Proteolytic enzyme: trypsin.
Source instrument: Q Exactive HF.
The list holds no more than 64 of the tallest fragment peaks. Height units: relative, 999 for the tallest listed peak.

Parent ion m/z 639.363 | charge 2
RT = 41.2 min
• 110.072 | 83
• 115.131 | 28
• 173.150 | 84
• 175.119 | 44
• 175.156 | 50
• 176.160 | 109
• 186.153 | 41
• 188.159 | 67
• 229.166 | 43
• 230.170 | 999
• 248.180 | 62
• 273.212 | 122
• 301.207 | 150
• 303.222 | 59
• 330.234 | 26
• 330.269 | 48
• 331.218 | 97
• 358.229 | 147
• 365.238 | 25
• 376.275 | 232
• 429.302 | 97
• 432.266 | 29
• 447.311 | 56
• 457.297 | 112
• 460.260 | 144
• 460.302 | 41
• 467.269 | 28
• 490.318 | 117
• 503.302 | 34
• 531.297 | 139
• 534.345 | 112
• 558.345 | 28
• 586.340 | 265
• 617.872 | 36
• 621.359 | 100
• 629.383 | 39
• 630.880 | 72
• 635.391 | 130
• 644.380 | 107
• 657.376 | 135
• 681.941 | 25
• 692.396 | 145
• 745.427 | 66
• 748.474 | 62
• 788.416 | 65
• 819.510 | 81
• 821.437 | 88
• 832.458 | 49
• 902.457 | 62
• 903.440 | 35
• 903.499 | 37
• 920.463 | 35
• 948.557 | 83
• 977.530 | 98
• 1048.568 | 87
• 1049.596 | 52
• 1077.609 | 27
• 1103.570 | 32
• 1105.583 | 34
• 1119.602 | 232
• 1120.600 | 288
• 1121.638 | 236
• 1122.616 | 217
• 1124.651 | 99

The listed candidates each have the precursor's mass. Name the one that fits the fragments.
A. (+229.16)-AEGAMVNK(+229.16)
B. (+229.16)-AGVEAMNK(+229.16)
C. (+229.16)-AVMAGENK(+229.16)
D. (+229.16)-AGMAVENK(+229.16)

B, (+229.16)-AGVEAMNK(+229.16). b and y ions matched to peaks: 6 for A, 13 for B, 7 for C and 7 for D.

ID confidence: secure, 99%
Identified fragments: 230.170 = tag ion, 273.212 = a1, 301.207 = b1, 330.234 = a2, 358.229 = b2, 376.275 = y1, 429.302 = a3, 457.297 = b3, 490.318 = y2, 558.345 = a4, 586.340 = b4, 621.359 = y3, 629.383 = a5, 657.376 = b5, 692.396 = y4, 788.416 = b6, 821.437 = y5, 902.457 = b7, 977.530 = y7
Further peaks fit a co-eluting peptide: (+229.16)-TEALTSAK(+229.16)/2 at m/z 639.88, with 447.311 = y2, 460.260 = b2, 531.297 = b3, 534.345 = y3, 635.391 = y4, 644.380 = b4, 745.427 = b5, 748.474 = y5, 819.510 = y6, 832.458 = b6, 903.499 = b7, 948.557 = y7